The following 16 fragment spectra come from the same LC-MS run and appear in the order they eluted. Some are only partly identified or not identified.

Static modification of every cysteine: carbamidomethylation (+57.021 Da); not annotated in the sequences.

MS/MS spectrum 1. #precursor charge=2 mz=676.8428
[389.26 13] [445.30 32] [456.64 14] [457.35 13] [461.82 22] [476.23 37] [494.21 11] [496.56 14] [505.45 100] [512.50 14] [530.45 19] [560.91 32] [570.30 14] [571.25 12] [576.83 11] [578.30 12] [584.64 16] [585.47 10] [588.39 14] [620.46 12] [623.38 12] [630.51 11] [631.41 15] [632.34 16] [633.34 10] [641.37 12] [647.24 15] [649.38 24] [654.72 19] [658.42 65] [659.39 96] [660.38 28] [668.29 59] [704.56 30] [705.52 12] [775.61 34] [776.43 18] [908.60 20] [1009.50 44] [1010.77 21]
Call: LTEPHAGSDVGAAK (confidence 99%)
PTMs: none; Calculated mass: 1351.6732 Da; Observed mass: 1351.671 Da; Termini: one end was not made by the enzyme
Peak identities:
mz,ion
445.30,y5
505.45,y11(2+)
578.30,b5
620.46,y13(2+)
631.41,b6-H2O
647.24,y7
649.38,b6
668.29,parent-H2O(2+)
704.56,y8
705.52,y8 iso1
775.61,y9
776.43,y9 iso1
908.60,b9
1009.50,y11

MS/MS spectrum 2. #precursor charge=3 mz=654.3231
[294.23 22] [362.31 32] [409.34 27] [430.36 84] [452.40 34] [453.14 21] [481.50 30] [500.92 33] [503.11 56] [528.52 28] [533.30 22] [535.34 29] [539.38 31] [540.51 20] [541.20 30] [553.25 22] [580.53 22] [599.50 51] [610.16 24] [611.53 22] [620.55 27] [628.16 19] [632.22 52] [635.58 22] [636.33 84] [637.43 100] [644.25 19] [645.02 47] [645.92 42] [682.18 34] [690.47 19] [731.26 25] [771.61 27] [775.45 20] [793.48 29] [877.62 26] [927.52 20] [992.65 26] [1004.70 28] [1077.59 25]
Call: FSTDEAAASAPAATAAPAAAAK (confidence 75%)
Observed mass: 1959.947 Da
Peak identities:
mz,ion
528.52,y6
541.20,y13(2+)
580.53,b5
599.50,y7
611.53,y15-H2O(2+)
620.55,y15(2+)
637.43,b14-H2O(2+)
682.18,b15(2+)
771.61,y9
775.45,b8-H2O
793.48,b8

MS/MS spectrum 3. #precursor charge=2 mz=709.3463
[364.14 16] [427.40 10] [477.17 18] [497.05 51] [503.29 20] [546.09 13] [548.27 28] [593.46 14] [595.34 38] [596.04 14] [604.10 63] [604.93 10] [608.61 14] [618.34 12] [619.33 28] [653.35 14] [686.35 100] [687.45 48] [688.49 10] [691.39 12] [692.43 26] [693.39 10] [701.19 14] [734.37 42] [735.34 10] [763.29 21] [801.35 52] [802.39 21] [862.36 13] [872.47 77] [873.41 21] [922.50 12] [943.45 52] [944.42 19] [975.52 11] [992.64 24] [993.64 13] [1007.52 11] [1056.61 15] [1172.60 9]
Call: LDVDDEIDKEAR (confidence 90%)
PTMs: none; Calculated mass: 1416.6733 Da; Observed mass: 1416.678 Da; Termini: one end was not made by the enzyme
Peak identities:
mz,ion
503.29,y4
546.09,y9(2+)
595.34,y10(2+)
618.34,y5
975.52,y8
1172.60,b10

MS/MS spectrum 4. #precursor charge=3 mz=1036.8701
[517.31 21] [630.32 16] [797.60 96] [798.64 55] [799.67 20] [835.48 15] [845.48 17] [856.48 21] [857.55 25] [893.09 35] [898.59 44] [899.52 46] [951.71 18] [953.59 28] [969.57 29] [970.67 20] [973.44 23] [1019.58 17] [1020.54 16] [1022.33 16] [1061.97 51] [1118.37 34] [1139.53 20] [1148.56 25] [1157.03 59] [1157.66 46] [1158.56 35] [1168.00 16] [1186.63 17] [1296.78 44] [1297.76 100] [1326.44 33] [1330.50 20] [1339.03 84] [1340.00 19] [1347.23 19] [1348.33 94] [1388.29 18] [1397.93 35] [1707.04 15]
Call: SASAVTGTTVISQGHPVQ[Deamidated]TQSTATPAGLAVNR (confidence 50%); or SASAVTGTTVISQGHPVQTQ[Deamidated]STATPAGLAVNR (confidence 25%); or SASAVTGTTVISQGHPVQTQSTATPAGLAVN[Deamidated]R (confidence 10%)
Too few site-determining ions to place the modification firmly.
Observed mass: 3107.588 Da
Peak identities (top candidate):
mz,ion
517.31,b6
797.60,y8 or b17(2+)
856.48,y17(2+)
857.55,b10-H2O
898.59,y9
953.59,y19(2+)
969.57,y10
970.67,y10 iso1
1157.03,b24(2+)
1157.66,y12
1158.56,y12 iso1
1186.63,b13-NH3
1296.78,y26(2+)
1347.23,y27(2+)

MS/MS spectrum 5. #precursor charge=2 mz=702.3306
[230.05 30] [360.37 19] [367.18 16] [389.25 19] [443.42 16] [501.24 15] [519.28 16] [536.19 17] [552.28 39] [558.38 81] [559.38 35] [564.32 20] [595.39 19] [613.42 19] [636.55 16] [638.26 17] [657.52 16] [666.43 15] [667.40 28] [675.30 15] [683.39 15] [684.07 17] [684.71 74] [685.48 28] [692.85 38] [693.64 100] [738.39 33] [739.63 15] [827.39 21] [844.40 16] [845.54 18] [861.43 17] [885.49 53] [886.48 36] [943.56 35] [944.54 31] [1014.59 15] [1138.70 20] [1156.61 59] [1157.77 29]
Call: EFLEFADGKHPN (confidence 99%)
PTMs: none; Calculated mass: 1402.6517 Da; Observed mass: 1402.647 Da; Termini: one end was not made by the enzyme
Peak identities:
mz,ion
230.05,y2
367.18,y3
443.42,y8(2+)
501.24,b4-H2O
519.28,b4
552.28,y5
564.32,y10(2+)
636.55,b11(2+)
638.26,a5 or y11(2+)
666.43,b5
667.40,y6
693.64,parent-H2O(2+)
738.39,y7
885.49,y8
886.48,y8 iso1
1014.59,y9
1156.61,b10-H2O
1157.77,b10-H2O iso1

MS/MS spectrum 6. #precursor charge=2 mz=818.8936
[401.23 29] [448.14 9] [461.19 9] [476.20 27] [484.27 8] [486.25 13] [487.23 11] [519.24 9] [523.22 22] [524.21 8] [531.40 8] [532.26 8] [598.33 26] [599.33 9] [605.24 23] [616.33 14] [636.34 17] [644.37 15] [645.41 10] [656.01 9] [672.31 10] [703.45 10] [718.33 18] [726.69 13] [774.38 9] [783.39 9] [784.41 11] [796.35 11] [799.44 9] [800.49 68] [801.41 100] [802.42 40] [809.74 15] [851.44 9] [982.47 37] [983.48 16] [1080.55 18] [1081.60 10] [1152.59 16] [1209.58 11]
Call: EPVTGGLYTLEGEDR with an M+1 precursor (confidence 99%)
PTMs: none; Calculated mass: 1634.7788 Da; Observed mass: 1635.773 Da (M+1 peak)
Peak identities:
mz,ion
401.23,y3-H2O or y7-H2O(2+)
476.20,y4
484.27,b5
523.22,b6-H2O
524.21,b6-H2O iso1
605.24,y5
636.34,b7-H2O
656.01,y12(2+)
718.33,y6
799.44,b8-H2O
801.41,y7-H2O
802.42,y7-H2O iso1
982.47,y8
983.48,y8 iso1
1152.59,y10
1209.58,y11

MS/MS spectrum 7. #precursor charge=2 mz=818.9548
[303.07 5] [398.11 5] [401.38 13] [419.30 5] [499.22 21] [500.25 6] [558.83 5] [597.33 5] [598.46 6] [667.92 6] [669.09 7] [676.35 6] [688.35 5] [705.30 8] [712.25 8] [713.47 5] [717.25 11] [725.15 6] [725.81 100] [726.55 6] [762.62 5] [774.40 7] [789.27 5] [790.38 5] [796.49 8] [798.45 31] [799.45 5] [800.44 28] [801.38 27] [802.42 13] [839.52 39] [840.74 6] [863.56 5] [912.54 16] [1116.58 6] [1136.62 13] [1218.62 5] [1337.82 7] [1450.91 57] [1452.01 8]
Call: RVEQLVNPSLSNLPA (confidence 90%)
PTMs: none; Calculated mass: 1635.8944 Da; Observed mass: 1635.895 Da; Termini: one end was not made by the enzyme
Peak identities:
mz,ion
597.33,y6-NH3
598.46,a5
725.81,b13(2+) or b6
798.45,y8
799.45,y8 iso1
839.52,b7
912.54,y9
1136.62,b10
1337.82,b12
1450.91,b13
1452.01,b13 iso1

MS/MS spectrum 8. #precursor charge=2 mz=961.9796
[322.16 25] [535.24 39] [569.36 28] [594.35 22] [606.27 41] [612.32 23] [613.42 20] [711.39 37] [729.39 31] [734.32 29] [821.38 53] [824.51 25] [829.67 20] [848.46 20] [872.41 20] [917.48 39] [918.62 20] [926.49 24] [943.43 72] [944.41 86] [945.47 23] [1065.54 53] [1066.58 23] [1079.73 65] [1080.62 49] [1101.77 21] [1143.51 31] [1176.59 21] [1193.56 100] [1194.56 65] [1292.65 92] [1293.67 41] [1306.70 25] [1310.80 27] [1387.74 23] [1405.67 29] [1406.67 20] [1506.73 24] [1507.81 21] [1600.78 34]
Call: SGASLTLVQDESQANVFR with an M+1 precursor (confidence 90%)
PTMs: none; Calculated mass: 1920.9541 Da; Observed mass: 1921.945 Da (M+1 peak)
Peak identities:
mz,ion
322.16,y2
535.24,y4
606.27,y5
612.32,b7-H2O
711.39,b8-H2O
729.39,b8
734.32,y6
821.38,y7
1065.54,y9
1066.58,y9 iso1
1176.59,y10-NH3
1193.56,y10
1194.56,y10 iso1
1292.65,y11
1293.67,y11 iso1
1387.74,b14
1405.67,y12
1406.67,y12 iso1
1506.73,y13
1507.81,y13 iso1
1600.78,b16

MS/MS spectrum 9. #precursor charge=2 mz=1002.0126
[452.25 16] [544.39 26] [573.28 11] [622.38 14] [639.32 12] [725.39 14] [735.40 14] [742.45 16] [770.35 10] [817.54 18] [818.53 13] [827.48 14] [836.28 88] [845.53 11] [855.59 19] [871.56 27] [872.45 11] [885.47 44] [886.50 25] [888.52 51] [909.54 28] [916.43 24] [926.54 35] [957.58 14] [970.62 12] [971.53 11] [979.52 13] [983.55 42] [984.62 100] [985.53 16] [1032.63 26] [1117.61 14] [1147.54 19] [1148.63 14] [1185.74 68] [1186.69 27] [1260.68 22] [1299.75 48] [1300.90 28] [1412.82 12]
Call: LSIYNINPTVAYQVHDR (confidence 90%)
PTMs: none; Calculated mass: 2002.0272 Da; Observed mass: 2002.011 Da; Termini: one end was not made by the enzyme
Peak identities:
mz,ion
817.54,y6
818.53,b7
845.53,y14(2+)
871.56,y7-NH3
872.45,y7-NH3 iso1
888.52,y7
970.62,y8-NH3
1185.74,y10
1299.75,y11
1300.90,y11 iso1
1412.82,y12

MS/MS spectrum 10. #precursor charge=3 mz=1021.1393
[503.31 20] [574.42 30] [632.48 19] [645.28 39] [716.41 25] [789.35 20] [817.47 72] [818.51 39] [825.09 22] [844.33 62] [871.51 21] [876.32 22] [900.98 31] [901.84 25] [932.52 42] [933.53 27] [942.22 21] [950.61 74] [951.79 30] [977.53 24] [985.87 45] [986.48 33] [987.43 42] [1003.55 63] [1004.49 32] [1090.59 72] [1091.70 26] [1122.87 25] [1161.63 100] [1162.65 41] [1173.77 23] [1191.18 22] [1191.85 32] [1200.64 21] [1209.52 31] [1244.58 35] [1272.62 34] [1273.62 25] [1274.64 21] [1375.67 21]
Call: DHGFCHANDFAPAFVN[Deamidated]VAASDTAAANTIR (confidence 30%); or DHGFCHANDFAPAFVNVAASDTAAANTIR with an M+1 precursor (confidence 20%); or DHGFCHAN[Deamidated]DFAPAFVNVAASDTAAANTIR (confidence 15%)
Observed mass: 3060.396 Da
Peak identities (top candidate):
mz,ion
503.31,y4
574.42,y5
645.28,y6
716.41,y7
817.47,y8
818.51,y8 iso1
844.33,b15(2+)
932.52,y9
933.53,y9 iso1
942.22,b17-H2O(2+)
977.53,b18-H2O(2+)
986.48,b18(2+)
1090.59,y11
1091.70,y11 iso1
1122.87,b21(2+)
1161.63,y12
1162.65,y12 iso1
1173.77,b22(2+)
1244.58,b24(2+)
1272.62,b11
1273.62,b11 iso1
1375.67,y14

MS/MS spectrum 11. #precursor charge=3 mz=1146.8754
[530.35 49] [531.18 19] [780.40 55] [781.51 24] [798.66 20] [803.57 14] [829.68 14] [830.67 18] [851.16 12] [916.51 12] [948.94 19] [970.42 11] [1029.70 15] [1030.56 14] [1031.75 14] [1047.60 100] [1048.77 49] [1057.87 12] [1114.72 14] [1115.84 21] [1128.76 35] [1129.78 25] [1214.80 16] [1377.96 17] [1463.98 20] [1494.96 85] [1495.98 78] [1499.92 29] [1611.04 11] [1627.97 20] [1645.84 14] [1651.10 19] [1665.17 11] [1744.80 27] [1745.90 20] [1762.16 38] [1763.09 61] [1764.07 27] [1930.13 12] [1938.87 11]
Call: unassigned
Observed mass: 3437.604 Da

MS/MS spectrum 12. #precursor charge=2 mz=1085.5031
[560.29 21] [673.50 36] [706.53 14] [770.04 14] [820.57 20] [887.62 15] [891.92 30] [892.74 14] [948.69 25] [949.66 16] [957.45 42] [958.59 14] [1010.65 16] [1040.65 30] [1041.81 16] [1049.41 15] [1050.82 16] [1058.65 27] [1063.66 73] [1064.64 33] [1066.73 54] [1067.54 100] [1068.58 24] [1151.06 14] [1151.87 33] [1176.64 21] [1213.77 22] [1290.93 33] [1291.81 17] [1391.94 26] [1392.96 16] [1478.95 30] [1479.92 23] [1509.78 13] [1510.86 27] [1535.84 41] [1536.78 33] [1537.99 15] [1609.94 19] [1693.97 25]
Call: ATGMDGTGSTNIDQFIQDAVK with an M+1 precursor (confidence 85%)
PTMs: none; Calculated mass: 2168.0056 Da; Observed mass: 2168.992 Da (M+1 peak)
Peak identities:
mz,ion
560.29,y5
673.50,y6
820.57,y7
948.69,y8
949.66,y8 iso1
1063.66,y9
1064.64,y9 iso1
1176.64,y10
1290.93,y11
1291.81,y11 iso1
1391.94,y12
1392.96,y12 iso1
1478.95,y13
1479.92,y13 iso1
1535.84,y14
1536.78,y14 iso1
1609.94,b16
1693.97,y16

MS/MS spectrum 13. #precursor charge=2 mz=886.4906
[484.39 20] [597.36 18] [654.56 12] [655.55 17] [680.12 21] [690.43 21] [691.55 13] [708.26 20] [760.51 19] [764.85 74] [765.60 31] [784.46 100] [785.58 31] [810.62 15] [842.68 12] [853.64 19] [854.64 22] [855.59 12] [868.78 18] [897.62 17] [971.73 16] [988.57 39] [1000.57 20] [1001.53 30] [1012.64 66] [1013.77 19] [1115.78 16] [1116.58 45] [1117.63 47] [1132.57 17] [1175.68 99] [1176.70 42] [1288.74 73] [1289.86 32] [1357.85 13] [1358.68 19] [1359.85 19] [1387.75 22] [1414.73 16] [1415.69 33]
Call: LGDVVLYDIPAAEGLVK (confidence 90%)
PTMs: none; Calculated mass: 1770.9768 Da; Observed mass: 1770.967 Da; Termini: one end was not made by the enzyme
Peak identities:
mz,ion
484.39,b5
597.36,b6
760.51,b7
784.46,y8
785.58,y8 iso1
897.62,y9
988.57,b9
1012.64,y10
1013.77,y10 iso1
1175.68,y11
1176.70,y11 iso1
1288.74,y12
1289.86,y12 iso1
1387.75,y13

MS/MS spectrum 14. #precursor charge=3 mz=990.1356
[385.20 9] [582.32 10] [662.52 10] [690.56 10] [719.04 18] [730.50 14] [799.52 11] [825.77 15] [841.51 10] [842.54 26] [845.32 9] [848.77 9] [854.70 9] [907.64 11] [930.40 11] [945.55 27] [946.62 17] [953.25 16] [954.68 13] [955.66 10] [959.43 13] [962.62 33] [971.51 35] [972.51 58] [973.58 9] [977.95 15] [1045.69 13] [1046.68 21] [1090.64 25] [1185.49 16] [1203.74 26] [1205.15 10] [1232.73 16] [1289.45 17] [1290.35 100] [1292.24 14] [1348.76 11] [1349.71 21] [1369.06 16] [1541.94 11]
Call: GSSGTPIN[Deamidated]YWGSHWAYLQDESFVLPR (confidence 40%)
Observed mass: 2967.385 Da
Peak identities:
mz,ion
385.20,y3
582.32,b7-H2O
945.55,y8-NH3
946.62,y8-NH3 iso1
953.25,y16(2+)
962.62,y8
971.51,y25(3+)
1090.64,y9
1185.49,y19(2+)
1203.74,y10
1232.73,y20-H2O(2+)
1290.35,y21(2+)
1348.76,y11-H2O
1369.06,y23(2+)

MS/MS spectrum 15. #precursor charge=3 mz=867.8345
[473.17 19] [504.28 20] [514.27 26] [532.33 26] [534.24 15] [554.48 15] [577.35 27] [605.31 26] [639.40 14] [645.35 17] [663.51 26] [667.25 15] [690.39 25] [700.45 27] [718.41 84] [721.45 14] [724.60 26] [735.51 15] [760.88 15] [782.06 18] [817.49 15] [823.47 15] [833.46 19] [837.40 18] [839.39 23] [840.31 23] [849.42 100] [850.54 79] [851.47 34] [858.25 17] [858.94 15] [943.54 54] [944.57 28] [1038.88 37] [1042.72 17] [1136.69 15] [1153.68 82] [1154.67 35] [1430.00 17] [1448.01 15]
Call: VEGLVLLNTVPAAGLPLPPDAAGLFR with an M+1 precursor (confidence 60%)
Observed mass: 2600.482 Da (M+1 peak)
Peak identities:
mz,ion
577.35,y11(2+)
639.40,b13(2+)
724.60,b7 or b15(2+)
782.06,y16(2+)
943.54,y9
944.57,y9 iso1
1038.88,b10
1136.69,y11-NH3
1153.68,y11
1154.67,y11 iso1
1430.00,b15-H2O
1448.01,b15

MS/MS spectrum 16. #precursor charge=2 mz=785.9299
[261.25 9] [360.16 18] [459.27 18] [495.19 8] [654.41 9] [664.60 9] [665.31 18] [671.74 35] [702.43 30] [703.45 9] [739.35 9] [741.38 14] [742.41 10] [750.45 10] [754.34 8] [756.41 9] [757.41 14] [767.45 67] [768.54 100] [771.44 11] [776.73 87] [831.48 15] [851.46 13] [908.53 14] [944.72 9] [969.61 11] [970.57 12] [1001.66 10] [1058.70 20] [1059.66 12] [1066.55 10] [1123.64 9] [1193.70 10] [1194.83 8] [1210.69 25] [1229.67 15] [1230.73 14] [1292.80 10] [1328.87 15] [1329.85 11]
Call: QIVGNGGLEGSVVVNK with an M+1 precursor (confidence 85%)
PTMs: none; Calculated mass: 1568.8522 Da; Observed mass: 1569.845 Da (M+1 peak)
Peak identities:
mz,ion
261.25,y2
360.16,y3
459.27,y4
495.19,b5-NH3
702.43,y7
703.45,y7 iso1
739.35,b8
776.73,parent-H2O(2+)
831.48,y8
851.46,b9-NH3
908.53,b10-NH3
1001.66,y10
1058.70,y11
1059.66,y11 iso1
1193.70,b13-NH3
1194.83,b13-NH3 iso1
1210.69,b13
1229.67,y13
1230.73,y13 iso1
1292.80,b14-NH3
1328.87,y14
1329.85,y14 iso1

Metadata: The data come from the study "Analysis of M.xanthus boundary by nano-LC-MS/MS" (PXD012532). Sample origin: Myxococcus xanthus DK 1622. Proteomics of Myxococcus xanthus colony boundaries formed between wild-type DK1622 and the incompatible immunity mutant ΔMXAN_0049 on agar plates. Cells from the boundary zone are compared with cells from non-boundary interaction zones (DK1622 against DK1622 and ΔMXAN_0049 against ΔMXAN_0049), with three biological replicates each. Colony cells at interaction zone scraped from CTT agar, sonicated in PBS, reduced/alkylated, filter desalted, trypsin in-solution digest, ZipTip C18; nano-LC C18 (Reprosil) 120 min gradient, LTQ Orbitrap Velos Pro, DDA top10 CID. For digestion, trypsin was used. Peptides were fragmented with CID and the spectra were recorded on LTQ Orbitrap Velos. MS2 resolution: low (0.5 m/z tolerance).